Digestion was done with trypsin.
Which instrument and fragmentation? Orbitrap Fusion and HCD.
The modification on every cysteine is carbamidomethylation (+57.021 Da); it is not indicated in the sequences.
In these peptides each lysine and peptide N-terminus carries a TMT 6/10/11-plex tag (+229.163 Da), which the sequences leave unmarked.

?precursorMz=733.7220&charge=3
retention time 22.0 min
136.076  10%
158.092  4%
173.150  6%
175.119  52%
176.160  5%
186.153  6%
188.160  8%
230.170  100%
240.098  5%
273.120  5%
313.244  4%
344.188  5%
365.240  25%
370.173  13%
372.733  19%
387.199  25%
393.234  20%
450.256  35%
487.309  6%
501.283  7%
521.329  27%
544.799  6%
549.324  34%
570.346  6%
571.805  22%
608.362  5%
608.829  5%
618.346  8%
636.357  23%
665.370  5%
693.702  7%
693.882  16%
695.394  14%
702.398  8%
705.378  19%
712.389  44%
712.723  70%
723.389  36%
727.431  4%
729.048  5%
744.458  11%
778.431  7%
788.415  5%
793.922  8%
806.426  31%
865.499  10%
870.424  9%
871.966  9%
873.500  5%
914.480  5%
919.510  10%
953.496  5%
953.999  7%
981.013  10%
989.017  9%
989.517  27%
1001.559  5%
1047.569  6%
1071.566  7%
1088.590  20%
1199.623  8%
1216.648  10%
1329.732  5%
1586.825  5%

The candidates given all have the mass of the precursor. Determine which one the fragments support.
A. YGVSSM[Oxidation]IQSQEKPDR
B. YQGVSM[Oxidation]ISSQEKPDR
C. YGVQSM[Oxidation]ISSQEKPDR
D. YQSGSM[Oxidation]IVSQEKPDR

A, YGVSSM[Oxidation]IQSQEKPDR.

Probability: 99%
Peak labels: 136.076 immonium Y; 158.092 y1-NH3; 175.119 y1; 230.170 intact tag; 273.120 y2-NH3; 365.240 a1; 370.173 y3-NH3; 372.733 y4^2+; 387.199 y3; 393.234 b1; 450.256 b2; 487.309 internal EK; 501.283 y6^2+; 521.329 a3; 544.799 y7^2+; 549.324 b3; 570.346 internal KPD; 608.362 a4; 608.829 y8^2+; 618.346 b4-H2O; 636.357 b4; 665.370 y9^2+; 695.394 a5; 702.398 internal SQEK; 705.378 b5-H2O; 712.389 parent-CH4SO^3+; 712.723 parent-CH4SO^3+ iso1; 723.389 b5; 727.431 y4-NH3; 744.458 y4; 806.426 b6-CH4SO; 870.424 b6; 873.500 y5; 919.510 b7-CH4SO; 1001.559 y6; 1047.569 b8-CH4SO; 1071.566 y7-NH3; 1088.590 y7; 1199.623 y8-NH3; 1216.648 y8; 1329.732 y9